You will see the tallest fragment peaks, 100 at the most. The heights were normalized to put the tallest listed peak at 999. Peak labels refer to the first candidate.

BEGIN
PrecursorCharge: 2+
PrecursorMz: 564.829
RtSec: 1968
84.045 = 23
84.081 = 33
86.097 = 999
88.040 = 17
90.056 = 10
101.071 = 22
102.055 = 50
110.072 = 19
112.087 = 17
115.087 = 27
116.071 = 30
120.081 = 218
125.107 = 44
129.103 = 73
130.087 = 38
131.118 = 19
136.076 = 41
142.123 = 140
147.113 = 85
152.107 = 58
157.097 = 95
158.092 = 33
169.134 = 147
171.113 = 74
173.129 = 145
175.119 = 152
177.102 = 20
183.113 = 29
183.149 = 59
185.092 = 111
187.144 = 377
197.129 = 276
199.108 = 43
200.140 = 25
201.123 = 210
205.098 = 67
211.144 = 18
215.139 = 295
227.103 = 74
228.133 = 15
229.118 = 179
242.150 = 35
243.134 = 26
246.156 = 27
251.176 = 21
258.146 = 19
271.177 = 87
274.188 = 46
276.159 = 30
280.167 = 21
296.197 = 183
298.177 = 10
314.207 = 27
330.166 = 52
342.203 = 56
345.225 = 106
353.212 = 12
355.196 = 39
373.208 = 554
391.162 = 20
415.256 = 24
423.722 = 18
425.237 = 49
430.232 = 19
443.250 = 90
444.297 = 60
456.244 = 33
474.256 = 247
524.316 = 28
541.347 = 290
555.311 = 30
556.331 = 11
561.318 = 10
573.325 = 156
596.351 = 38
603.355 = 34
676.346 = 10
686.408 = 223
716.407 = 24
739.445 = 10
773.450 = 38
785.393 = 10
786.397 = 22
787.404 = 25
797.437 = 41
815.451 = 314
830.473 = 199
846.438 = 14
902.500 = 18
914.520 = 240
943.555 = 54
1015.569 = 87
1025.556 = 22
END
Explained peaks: 147.113 [y1] | 276.159 [y2] | 373.208 [y3] | 474.256 [y4] | 573.325 [y5] | 686.408 [y6] | 815.451 [y7] | 914.520 [y8] | 1015.569 [y9] | 215.139 [b2] | 314.207 [b3] | 443.250 [b4] | 556.331 [b5] | 129.103 [y1-18] | 130.087 [y1-17] | 258.146 [y2-18] | 355.196 [y3-18] | 456.244 [y4-18] | 555.311 [y5-18] | 797.437 [y7-18] | 197.129 [b2-18] | 296.197 [b3-18] | 425.237 [b4-18] | 187.144 [a2] | 415.256 [a4] | 171.113 [internal-TP-28] | 173.129 [internal-TV-28] | 183.113 [internal-TV-18] | 199.108 [internal-TP] | 201.123 [internal-TV] | 227.103 [internal-PE] | 229.118 [internal-VE] | 243.134 [internal-EI] | 280.167 [internal-VTP-18] | 298.177 [internal-VTP] | 330.166 [internal-TVE] | 342.203 [internal-VEI] | 84.045 [imm. E-18] | 84.081 [imm. K-17] | 86.097 [imm. L/I] | 102.055 [imm. E]
Peptide: LTVEIVTPEK 0.99
Calculated mass: 1127.6438 Da
Bond coverage: 9 of 9
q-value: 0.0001
Protein: ATP synthase epsilon chain (atpC, Q1CX38)
Protein's organism: Myxococcus xanthus
Stretches of unproven order: none

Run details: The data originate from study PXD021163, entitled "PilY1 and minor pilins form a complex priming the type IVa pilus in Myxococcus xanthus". This one is from Myxococcus xanthus DK 1622. The sample: strain: DK1622 derivative. Digestion: trypsin. Source instrument: Q Exactive.